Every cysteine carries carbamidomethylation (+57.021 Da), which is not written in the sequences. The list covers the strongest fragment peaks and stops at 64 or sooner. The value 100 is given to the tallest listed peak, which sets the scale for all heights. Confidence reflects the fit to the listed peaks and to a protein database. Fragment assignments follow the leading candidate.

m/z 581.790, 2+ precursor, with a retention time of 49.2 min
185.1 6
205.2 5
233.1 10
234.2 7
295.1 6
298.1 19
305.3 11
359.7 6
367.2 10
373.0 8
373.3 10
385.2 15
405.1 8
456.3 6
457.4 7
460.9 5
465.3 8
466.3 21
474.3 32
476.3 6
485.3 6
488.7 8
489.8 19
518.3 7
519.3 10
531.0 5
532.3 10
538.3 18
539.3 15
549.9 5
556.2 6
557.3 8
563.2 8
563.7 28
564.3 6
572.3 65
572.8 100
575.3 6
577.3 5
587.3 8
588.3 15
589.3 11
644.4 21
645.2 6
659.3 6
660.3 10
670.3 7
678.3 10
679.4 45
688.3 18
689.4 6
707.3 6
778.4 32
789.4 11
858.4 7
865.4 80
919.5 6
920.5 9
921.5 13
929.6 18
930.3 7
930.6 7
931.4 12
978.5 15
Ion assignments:
234.2 → y2 +SK
305.3 → y3 +A
519.3 → y5 +VD
679.4 → y6 +C
778.4 → y7 +V
865.4 → y8 +S
978.5 → y9 +I
489.8 → y9 2+
538.3 → y10 2+ +P
185.1 → b2 +SP
298.1 → b3 +I
385.2 → b4 +S
644.4 → b6 +VC
858.4 → b8 +VD
929.6 → b9 +A
367.2 → b4-H2O
466.3 → b5-H2O
456.3 → a5
572.8 → prec-H2O 2+
645.2 → b6 isotope
Interpretation: SPISVCVDASK (confidence 0.99)
Modifications: only the fixed ones; Chemical formula: C48H83N13O18S; Calculated monoisotopic mass: 1161.5700 Da; Cleavages seen: 8 of 10; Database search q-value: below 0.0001; From protein: Uncharacterized protein (AB1Y20_019146, A0AB34JQL5); Organism: Prymnesium parvum; Residues whose order the peaks leave open: V7-D8, S10-K11

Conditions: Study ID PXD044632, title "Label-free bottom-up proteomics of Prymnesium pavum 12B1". This sample is of Prymnesium parvum origin. The sample: strain: 12B1; material: lyophilized cell pellet; extract: tryptic peptides (urea/SDS lysate). Enzymatic digestion was performed using trypsin. Mass spectrometer: Orbitrap Fusion. Fragmentation method: CID. MS2 resolution: low (0.5 m/z tolerance).